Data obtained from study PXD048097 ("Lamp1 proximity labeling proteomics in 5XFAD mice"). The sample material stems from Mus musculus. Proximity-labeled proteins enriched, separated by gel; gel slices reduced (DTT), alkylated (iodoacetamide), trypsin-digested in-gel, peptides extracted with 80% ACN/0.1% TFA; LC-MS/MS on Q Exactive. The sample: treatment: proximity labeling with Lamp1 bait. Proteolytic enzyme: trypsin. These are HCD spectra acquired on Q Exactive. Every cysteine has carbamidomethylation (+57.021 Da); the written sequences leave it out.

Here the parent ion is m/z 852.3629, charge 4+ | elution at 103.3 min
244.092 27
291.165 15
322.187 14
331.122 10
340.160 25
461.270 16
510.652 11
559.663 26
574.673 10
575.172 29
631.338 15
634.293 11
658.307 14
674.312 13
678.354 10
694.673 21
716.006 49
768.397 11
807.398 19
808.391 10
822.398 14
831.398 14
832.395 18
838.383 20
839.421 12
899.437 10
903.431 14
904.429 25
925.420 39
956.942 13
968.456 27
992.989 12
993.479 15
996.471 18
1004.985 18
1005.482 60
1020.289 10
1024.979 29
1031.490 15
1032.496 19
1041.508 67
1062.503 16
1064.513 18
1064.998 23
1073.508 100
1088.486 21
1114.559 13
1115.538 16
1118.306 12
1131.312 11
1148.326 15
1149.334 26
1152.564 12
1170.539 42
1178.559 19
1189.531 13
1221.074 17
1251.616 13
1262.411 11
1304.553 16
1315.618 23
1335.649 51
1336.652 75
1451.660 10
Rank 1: SGNSDVYENEIPGGQYTNLHFQAHSM[Oxidation]GLGSK with an iron(III) ion in place of three protons (+52.911 Da); the site is not settled
Posterior probability: 40%
Other possibilities: none of these 60%
Measured neutral mass: 3405.422 Da
Explained peaks: 291.165 y3+, 340.160 internal-PGGQ, 461.270 y5+, 631.338 y7-CH4SO+, 658.307 y12++, 716.006 y20+++, 768.397 y8-CH4SO+, 822.398 y15++, 832.395 y8+, 903.431 y9+, 996.471 y18++, 1024.979 y19++, 1031.490 y10+, 1032.496 y10+ iso1, 1041.508 y20-CH4SO++, 1064.998 y20-NH3++, 1073.508 y20++, 1114.559 y11-CH4SO+, 1131.312 b10-NH3+, 1148.326 b10+, 1178.559 y11+, 1251.616 y12-CH4SO+, 1315.618 y12+